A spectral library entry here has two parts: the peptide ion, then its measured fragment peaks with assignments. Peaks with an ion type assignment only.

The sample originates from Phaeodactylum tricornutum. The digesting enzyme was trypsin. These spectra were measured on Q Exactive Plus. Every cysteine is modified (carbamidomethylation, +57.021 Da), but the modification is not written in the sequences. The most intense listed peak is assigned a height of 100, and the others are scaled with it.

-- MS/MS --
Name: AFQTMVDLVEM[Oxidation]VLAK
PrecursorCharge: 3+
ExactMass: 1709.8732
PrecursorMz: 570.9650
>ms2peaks
	120.081 [100.0] (immonium F)
	129.102 [15.6] (y1-18)
	130.085 [18.3] (y1-17)
	147.111 [17.7] (y1)
	191.117 [75.4] (a2)
	201.122 [14.8] (y2-17)
	218.149 [24.7] (y2)
	219.112 [15.6] (b2)
	229.117 [12.4] (internal-DL)
	233.093 [22.5] (internal-TM)
	331.232 [26.0] (y3)
	430.202 [12.6] (b4-18)
	448.217 [12.3] (b4)
	513.336 [12.2] (y5-64)
	577.340 [13.1] (y5)
	579.263 [14.3] (b5)
	642.381 [23.0] (y6-64)
	706.377 [42.7] (y6)
	805.440 [13.6] (y7)
Confidence in the match: 99%

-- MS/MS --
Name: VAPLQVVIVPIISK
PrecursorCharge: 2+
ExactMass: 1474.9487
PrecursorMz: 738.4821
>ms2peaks
	129.102 [30.7] (y1-18)
	130.086 [8.4] (y1-17)
	143.118 [19.0] (a2)
	147.112 [16.3] (y1)
	171.112 [11.5] (b2)
	234.144 [23.5] (y2)
	268.165 [16.6] (b3)
	282.181 [5.5] (internal-APL)
	310.211 [5.1] (internal-IVP)
	312.227 [10.7] (internal-VVI)
	324.227 [12.8] (internal-PII)
	327.204 [6.8] (internal-QVV)
	339.202 [93.5] (internal-PLQ)
	341.219 [4.9] (internal-LQV)
	347.228 [20.7] (y3)
	353.255 [3.5] (a4)
	381.248 [3.8] (b4)
	411.259 [6.2] (internal-PIIS)
	423.296 [5.7] (internal-IVPI)
	438.271 [37.1] (internal-PLQV)
	440.288 [10.2] (internal-LQVV)
	481.311 [4.5] (a5)
	509.310 [6.5] (b5)
	537.336 [20.5] (internal-PLQVV)
	539.354 [22.5] (y5-18)
	557.365 [100.0] (y5)
	608.373 [5.5] (b6)
	650.427 [11.3] (internal-PLQVVI)
	653.423 [5.3] (y12^2+)
	653.926 [6.1] (y12^2+ iso1)
	656.433 [28.7] (y6)
	769.516 [35.9] (y7)
	868.583 [48.5] (y8)
	967.654 [38.8] (y9)
	1095.716 [17.9] (y10)
	1208.786 [3.9] (y11)
Confidence in the match: 99%